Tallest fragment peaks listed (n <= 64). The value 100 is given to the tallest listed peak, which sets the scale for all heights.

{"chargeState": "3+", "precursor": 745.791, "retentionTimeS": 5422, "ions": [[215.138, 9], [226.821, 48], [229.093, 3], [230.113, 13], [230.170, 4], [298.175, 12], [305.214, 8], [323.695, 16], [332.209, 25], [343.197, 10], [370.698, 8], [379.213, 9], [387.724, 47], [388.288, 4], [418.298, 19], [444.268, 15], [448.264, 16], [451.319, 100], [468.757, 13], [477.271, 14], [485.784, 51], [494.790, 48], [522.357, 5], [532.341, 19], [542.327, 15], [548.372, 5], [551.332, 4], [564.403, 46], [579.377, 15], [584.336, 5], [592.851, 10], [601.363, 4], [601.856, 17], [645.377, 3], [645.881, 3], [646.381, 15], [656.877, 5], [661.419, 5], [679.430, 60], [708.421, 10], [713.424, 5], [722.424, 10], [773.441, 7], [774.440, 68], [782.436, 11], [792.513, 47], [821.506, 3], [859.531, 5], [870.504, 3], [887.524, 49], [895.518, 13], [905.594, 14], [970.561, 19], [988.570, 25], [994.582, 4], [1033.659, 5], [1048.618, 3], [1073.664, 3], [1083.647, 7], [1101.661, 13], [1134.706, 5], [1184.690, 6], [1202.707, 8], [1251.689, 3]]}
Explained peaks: 215.14 -> internal IT; 229.09 -> internal NN; 230.11 -> internal TQ; 305.21 -> tag ion; 343.20 -> internal QIT; 418.30 -> b(1); 451.32 -> y(1); 532.34 -> b(2); 564.40 -> y(2); 646.38 -> b(3); 661.42 -> y(3)-H2O; 679.43 -> y(3); 774.44 -> b(4); 792.51 -> y(4); 859.53 -> a(5); 870.50 -> b(5)-NH3; 887.52 -> b(5); 905.59 -> y(5); 970.56 -> b(6)-H2O; 988.57 -> b(6); 1033.66 -> y(6); 1073.66 -> a(7); 1083.65 -> b(7)-H2O; 1101.66 -> b(7); 1134.71 -> y(7); 1184.69 -> b(8)-H2O; 1202.71 -> b(8)
Top candidate: [TMTpro]-LNNQITLTQLLDIK[TMTpro]
Est. probability: 0.99
Matched intensity: 54%
Bond coverage: 13 of 13
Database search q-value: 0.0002
Source protein: Two-component response regulator (Bd2402, Q6MKI8)
Protein positions: 356-369
Taxon: Bdellovibrio bacteriovorus
Observed mass: 2234.351 Da

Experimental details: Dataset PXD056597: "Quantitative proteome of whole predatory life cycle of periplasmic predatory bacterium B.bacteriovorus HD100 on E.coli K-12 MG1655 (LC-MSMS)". The origin of the sample is Bdellovibrio bacteriovorus HD100. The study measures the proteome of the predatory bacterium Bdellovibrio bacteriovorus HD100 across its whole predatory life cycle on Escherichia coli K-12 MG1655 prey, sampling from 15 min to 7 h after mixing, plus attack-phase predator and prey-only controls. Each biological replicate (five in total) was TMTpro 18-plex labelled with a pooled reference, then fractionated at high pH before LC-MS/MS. Conditions of this sample: strain: HD100 and K-12 MG1655; material: cell pellet; genotype: wild type; medium: Ca/HEPES buffer. Protease: trypsin. Acquired on Orbitrap Fusion Lumos.